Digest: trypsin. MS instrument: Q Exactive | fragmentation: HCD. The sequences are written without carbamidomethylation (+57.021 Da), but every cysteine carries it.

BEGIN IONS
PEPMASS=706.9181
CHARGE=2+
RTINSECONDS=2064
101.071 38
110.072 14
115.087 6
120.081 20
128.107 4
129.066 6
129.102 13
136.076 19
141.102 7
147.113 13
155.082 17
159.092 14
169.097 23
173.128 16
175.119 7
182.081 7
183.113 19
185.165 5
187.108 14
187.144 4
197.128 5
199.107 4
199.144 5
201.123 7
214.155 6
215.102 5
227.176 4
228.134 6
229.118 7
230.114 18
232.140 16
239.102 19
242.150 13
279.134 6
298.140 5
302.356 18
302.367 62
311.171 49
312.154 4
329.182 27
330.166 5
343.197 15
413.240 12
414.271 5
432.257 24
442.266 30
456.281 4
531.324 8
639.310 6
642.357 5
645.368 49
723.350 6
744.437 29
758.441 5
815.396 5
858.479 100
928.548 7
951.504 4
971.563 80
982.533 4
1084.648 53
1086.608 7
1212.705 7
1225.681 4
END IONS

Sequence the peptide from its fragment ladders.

The precursor at m/z 706.9181, charge 2+, has a neutral mass of 1411.822 Da.

The y ladder begins at 19.018 (water plus a proton) and is read from the C-terminus:
y1 175.119: +156.101 = R
y2 232.140: +57.021 = G
y4 432.257: +200.117 = tentatively L/I + S, or T + V, order unknown
y5 531.324: +99.067 = V
y6 645.368: +114.044 = N
y7 744.437: +99.069 = V
y8 858.479: +114.042 = N
y9 971.563: +113.084 = L/I
y10 1084.648: +113.085 = L/I
y11 1212.705: +128.057 = Q
Difference between MH+ and the last y ion: 200.12 = tentatively L/I + S, or T + V, order unknown

b ladder (N-terminus first), start = proton (1.007):
b2 201.123: +200.116 = tentatively L/I + S, or T + V, order unknown
b3 329.182: +128.059 = Q
b4 442.266: +113.084 = L/I

Sequence with mass gaps: (200.116 Da)QLLNVNV(200.117 Da)GR. Mass does not tell L from I, so L stands for either.

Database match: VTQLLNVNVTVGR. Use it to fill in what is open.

- VT: calculated 200.116, observed 200.116
- TV: calculated 200.116, observed 200.117
The whole peptide comes to 1411.815 Da, against 1411.822 measured.

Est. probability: 0.99
Fragment assignments: 101.071 [Imm-Q] | 173.128 [a2] | 175.119 [y1] | 183.113 [b2-H2O] | 201.123 [b2] | 214.155 [int(QL-CO)] | 227.176 [int(LL)] | 228.134 [int(LN)] | 230.114 [int(TQ)] | 232.140 [y2] | 242.150 [int(QL)] | 311.171 [b3-H2O] | 312.154 [b3-NH3] | 329.182 [b3] | 343.197 [int(TQL)] | 414.271 [a4] | 432.257 [y4] | 442.266 [b4] | 456.281 [int(TQLL)] | 531.324 [y5] | 645.368 [y6] | 744.437 [y7] | 858.479 [y8] | 971.563 [y9] | 1084.648 [y10] | 1212.705 [y11]